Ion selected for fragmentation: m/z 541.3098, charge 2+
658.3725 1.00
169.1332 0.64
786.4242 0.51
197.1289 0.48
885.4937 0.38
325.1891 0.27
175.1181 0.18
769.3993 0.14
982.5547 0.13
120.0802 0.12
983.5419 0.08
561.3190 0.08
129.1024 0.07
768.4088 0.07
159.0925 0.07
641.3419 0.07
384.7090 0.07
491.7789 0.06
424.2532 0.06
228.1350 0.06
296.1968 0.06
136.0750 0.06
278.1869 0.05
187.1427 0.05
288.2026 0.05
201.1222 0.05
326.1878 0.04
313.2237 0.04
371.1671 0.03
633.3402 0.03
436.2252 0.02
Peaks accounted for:
175.12,y1
288.20,y2
561.32,y4
658.37,y5
786.42,y6
885.49,y7
982.55,y8
491.78,y8++
197.13,b2
296.20,b3
424.25,b4
641.34,y5-NH3
768.41,y6-H2O
769.40,y6-NH3
384.71,y6-H2O++
278.19,b3-H2O
169.13,a2
228.14,internal VQ
325.19,internal PVQ
159.09,imm. W
Suggested sequence: VPVQPSWLR
ID confidence: high, 99%
Mods: none | Elemental formula: C51H80N14O12 | Calculated mass: 1080.6080 Da | Error: -2.7 ppm | Share of listed intensity explained: 88% | Species: Rattus norvegicus

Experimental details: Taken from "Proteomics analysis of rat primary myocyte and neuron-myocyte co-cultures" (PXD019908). Sample origin: Rattus norvegicus. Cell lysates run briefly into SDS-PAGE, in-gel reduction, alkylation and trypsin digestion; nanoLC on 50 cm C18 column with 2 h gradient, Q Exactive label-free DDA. Digest: trypsin. Spectrometer: Q Exactive.